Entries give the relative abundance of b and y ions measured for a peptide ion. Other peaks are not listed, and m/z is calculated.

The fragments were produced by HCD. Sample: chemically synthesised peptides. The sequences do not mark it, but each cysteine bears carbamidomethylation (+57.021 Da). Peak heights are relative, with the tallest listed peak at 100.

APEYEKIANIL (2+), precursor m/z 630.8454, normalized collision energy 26
[132.102,14] y(1)
[169.097,34] b(2)
[245.186,26] y(2)
[298.140,30] b(3)
[359.229,4] y(3)
[461.203,9] b(4)
[508.756,28] b(9)^2+
[565.298,59] b(10)^2+
[590.246,18] b(5)
[595.327,100] y(10)^2+
[671.445,10] y(6)
[718.341,5] b(6)
[800.488,13] y(7)
[831.425,15] b(7)
[902.462,16] b(8)
[963.551,22] y(8)
[1016.505,46] b(9)
[1092.594,21] y(9)
[1129.589,12] b(10)

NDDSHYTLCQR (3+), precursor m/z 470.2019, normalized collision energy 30
[175.119,11] y(1)
[230.077,5] b(2)
[232.108,7] y(3)^2+
[288.650,4] y(4)^2+
[303.178,23] y(2)
[463.208,100] y(3)
[489.235,16] y(7)^2+
[532.751,21] y(8)^2+
[576.292,32] y(4)
[590.264,18] y(9)^2+
[647.778,24] y(10)^2+
[677.340,37] y(5)
[840.403,40] y(6)
[977.462,1] y(7)

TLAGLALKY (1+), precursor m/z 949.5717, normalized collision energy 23
[310.176,12] y(2)
[343.198,5] b(4)
[423.260,22] y(3)
[456.282,14] b(5)
[494.297,26] y(4)
[527.319,85] b(6)
[607.381,6] y(5)
[640.403,100] b(7)
[664.403,18] y(6)
[735.440,24] y(7)
[768.498,70] b(8)

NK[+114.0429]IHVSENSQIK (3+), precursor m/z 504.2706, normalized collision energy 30
[147.113,30] y(1)
[260.197,11] y(2)
[304.169,15] b(4)^2+
[353.703,3] b(5)^2+
[357.188,24] b(2)
[397.219,5] b(6)^2+
[452.740,7] y(8)^2+
[470.272,7] b(3)
[475.287,15] y(4)
[518.762,3] b(8)^2+
[521.270,62] y(9)^2+
[562.278,8] b(9)^2+
[577.812,99] y(10)^2+
[589.330,30] y(5)
[607.331,23] b(4)
[626.307,4] b(10)^2+
[698.881,94] y(11)^2+
[718.373,28] y(6)
[805.405,100] y(7)
[904.473,53] y(8)
[1041.532,16] y(9)
[1154.616,3] y(10)